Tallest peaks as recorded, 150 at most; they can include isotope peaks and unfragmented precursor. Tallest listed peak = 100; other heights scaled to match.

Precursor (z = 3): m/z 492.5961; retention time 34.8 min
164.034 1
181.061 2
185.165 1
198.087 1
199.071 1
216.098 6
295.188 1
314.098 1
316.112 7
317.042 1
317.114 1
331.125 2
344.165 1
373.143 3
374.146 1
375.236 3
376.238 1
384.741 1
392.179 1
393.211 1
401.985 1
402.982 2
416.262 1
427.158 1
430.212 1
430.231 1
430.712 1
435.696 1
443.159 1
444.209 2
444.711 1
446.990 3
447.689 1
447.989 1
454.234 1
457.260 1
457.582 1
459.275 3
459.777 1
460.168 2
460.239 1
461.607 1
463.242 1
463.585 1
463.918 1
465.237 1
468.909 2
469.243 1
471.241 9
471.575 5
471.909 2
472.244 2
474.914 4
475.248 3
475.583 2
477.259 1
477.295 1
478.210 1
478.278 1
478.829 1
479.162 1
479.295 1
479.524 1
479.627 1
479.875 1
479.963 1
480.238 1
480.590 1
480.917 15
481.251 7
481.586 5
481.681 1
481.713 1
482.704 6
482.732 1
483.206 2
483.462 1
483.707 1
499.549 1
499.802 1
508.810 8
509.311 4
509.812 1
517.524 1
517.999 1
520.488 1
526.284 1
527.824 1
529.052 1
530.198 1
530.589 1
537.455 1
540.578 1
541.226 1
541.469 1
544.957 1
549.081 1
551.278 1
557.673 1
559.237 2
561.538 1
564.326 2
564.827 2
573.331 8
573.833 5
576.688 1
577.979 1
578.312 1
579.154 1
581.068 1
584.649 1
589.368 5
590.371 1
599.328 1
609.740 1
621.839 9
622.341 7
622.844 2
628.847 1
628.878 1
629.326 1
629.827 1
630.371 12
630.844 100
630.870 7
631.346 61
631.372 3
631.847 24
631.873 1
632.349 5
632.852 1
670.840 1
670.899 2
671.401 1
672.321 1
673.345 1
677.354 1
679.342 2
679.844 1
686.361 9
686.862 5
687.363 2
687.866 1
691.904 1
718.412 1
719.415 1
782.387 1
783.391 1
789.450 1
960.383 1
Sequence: SQDEVKAETIRSL - 99%
Mods: none | Elemental formula: C61H106N18O24 | Mass error: +2.5 ppm | Explained intensity: 64% | Cleavages seen: 10 of 12 | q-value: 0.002 | Source protein: Synapsin-1 (SYN1, P17600) | Location: 683-695 | Species: Homo sapiens | Neutral mass: 1474.766 Da | Order not shown by the fragments: T9-I10, S12-L13
Peak identities:
| m/z | ion |
|---|---|
| 375.236 | y3 |
| 589.368 | y5 |
| 295.188 | y5++ |
| 718.412 | y6 |
| 789.450 | y7 |
| 459.275 | y8++ |
| 508.810 | y9++ |
| 573.331 | y10++ |
| 630.844 | y11++ |
| 463.585 | y12+++ |
| 216.098 | b2 |
| 331.125 | b3 |
| 460.168 | b4 |
| 559.237 | b5 |
| 444.209 | b8++ |
| 551.278 | b10++ |
| 629.326 | b11++ |
| 499.802 | y9-H2O++ |
| 564.326 | y10-H2O++ |
| 621.839 | y11-H2O++ |
| 686.361 | y12-NH3++ |
| 198.087 | b2-H2O |
| 199.071 | b2-NH3 |
| 314.098 | b3-NH3 |
| 541.226 | b5-H2O |
| 435.696 | b8-NH3++ |
| 430.231 | internal KAET |
| 472.244 | internal DEVK |
| 376.238 | y3 isotope |
| 444.711 | b8++ isotope |
| 459.777 | y8++ isotope |
| 463.918 | y12+++ isotope |
| 509.311 | y9++ isotope |
| 509.812 | y9++ 2nd isotope |
| 564.827 | y10-H2O++ isotope |
| 573.833 | y10++ isotope |
| 590.371 | y5 isotope |
| 622.341 | y11-H2O++ isotope |
| 622.844 | y11-H2O++ 2nd isotope |
| 629.827 | b11++ isotope |
| 631.346 | y11++ isotope |
| 631.847 | y11++ 2nd isotope |
| 632.349 | y11++ 3rd isotope |
| 686.862 | y12-NH3++ isotope |
| 687.363 | y12-NH3++ 2nd isotope |
| 687.866 | y12-NH3++ 3rd isotope |
| 719.415 | y6 isotope |

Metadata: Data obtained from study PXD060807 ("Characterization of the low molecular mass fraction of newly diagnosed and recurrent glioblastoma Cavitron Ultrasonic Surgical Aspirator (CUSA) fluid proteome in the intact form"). The biological material was derived from Homo sapiens. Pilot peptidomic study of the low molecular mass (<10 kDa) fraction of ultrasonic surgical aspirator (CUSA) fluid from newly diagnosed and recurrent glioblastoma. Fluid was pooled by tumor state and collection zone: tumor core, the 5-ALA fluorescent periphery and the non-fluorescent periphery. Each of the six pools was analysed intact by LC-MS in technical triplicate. The peptides under study were measured in the absence of a protease digestion step. Instrument: LTQ Orbitrap Elite.